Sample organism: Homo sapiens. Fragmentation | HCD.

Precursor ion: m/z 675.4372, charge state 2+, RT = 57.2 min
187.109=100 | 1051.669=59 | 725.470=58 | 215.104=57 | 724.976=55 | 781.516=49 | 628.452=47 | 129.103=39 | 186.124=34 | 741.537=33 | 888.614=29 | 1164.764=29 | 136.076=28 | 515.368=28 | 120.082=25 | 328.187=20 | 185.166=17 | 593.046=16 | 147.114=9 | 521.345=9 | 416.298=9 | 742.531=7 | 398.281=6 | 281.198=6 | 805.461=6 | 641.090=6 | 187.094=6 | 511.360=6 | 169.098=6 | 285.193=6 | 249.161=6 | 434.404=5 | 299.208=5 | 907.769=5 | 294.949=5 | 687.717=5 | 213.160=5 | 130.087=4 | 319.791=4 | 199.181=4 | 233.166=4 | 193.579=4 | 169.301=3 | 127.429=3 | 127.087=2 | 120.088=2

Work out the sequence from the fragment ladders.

Precursor m/z 675.4372, charge 2+, neutral mass 1348.860 Da.

y series read C-terminus first; origin at water plus a proton (19.018):
y1 147.114: +128.096 = K
y3 416.298: +269.184 = a gap (could be L/I + R, in either order)
y4 515.368: +99.070 = V
y5 628.452: +113.084 = L/I
y6 741.537: +113.085 = L/I
y7 888.614: +147.077 = F
y8 1051.669: +163.055 = Y
y9 1164.764: +113.095 = L/I
Last y -> MH+ (whole peptide): 185.10 = a gap (could be G + K, in either order)

The b series goes from the N-terminus, and its starting value is a proton (1.007):
b2 186.124: +185.117 = a gap (could be G + K, in either order)
b3 299.208: +113.084 = L/I

The steps fix {185.117}LYFLLV{269.184}K, where a mass stands for residues that they leave open. Read L as L or I.

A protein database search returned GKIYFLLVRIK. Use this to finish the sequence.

GK accounts for the 185.117 gap (calc. 185.116).
RI accounts for the 269.184 gap (calc. 269.185).
Whole peptide: calculated 1348.859 Da, measured 1348.860.

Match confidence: confident, 99%
Explained peaks: 147.114 y1+, 416.298 y3+, 515.368 y4+, 628.452 y5+, 741.537 y6+, 888.614 y7+, 1051.669 y8+, 1164.764 y9+, 186.124 b2+, 299.208 b3+, 129.103 y1-H2O+, 130.087 y1-NH3+, 169.098 b2-NH3+, 281.198 b3-H2O+, 185.166 internal-LV-CO, 213.160 internal-LV, 120.082 immonium F, 136.076 immonium Y